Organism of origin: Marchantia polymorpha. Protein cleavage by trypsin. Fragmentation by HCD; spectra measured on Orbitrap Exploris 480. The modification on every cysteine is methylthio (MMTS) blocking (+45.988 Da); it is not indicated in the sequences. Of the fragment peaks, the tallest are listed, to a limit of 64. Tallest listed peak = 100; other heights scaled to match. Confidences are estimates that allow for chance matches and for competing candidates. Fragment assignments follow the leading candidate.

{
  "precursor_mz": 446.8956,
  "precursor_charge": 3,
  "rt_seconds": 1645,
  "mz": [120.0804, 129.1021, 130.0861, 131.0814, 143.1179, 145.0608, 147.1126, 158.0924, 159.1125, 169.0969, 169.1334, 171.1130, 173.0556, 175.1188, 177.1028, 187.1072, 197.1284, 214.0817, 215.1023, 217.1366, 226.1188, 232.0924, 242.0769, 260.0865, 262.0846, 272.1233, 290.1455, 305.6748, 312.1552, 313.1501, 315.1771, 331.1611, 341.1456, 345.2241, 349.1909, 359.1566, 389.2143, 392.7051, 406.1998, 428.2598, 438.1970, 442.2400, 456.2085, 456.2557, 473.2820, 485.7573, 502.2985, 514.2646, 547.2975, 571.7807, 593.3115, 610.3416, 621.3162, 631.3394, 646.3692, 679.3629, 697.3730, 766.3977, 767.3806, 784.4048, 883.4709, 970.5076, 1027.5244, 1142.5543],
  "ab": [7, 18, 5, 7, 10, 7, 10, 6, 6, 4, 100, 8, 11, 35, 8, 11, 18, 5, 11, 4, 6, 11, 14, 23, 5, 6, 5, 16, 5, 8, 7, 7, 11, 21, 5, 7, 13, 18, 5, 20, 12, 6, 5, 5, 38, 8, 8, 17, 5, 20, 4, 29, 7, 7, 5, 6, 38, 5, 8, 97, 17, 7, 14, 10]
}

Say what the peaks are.
| m/z | ion |
|---|---|
| 143.1179 | internal GI-28 |
| 145.0608 | internal GS |
| 158.0924 | y1-17 |
| 159.1125 | internal SV-28 |
| 169.0969 | internal SV-18 |
| 169.1334 | a2 |
| 171.1130 | internal GI |
| 173.0556 | internal DG |
| 175.1188 | y1 |
| 187.1072 | internal SV |
| 197.1284 | b2 |
| 215.1023 | internal VD |
| 242.0769 | internal DGS-18 |
| 260.0865 | internal DGS |
| 272.1233 | internal VDG |
| 305.6748 | y5^2 |
| 312.1552 | b3 |
| 331.1611 | internal GSVS |
| 345.2241 | y3 |
| 349.1909 | y6^2 |
| 359.1566 | internal VDGS |
| 392.7051 | y7^2 |
| 438.1970 | b5-18 |
| 442.2400 | y8^2 |
| 456.2085 | b5 |
| 456.2557 | y4-17 |
| 473.2820 | y4 |
| 485.7573 | y9^2 |
| 514.2646 | y10^2 |
| 571.7807 | y11^2 |
| 593.3115 | y5-17 |
| 610.3416 | y5 |
| 621.3162 | y12^2 |
| 679.3629 | y6-18 |
| 697.3730 | y6 |
| 766.3977 | y7-18 |
| 767.3806 | y7-17 |
| 784.4048 | y7 |
| 883.4709 | y8 |
| 970.5076 | y9 |
| 1027.5244 | y10 |
| 1142.5543 | y11 |

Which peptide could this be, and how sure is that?
PVDGSVSSHQGIR
ID confidence: 0.99
Not ruled out: none in contention

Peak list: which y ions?
y1, y3, y4, y5, y6, y7, y8, y9, y10, y11 and y12.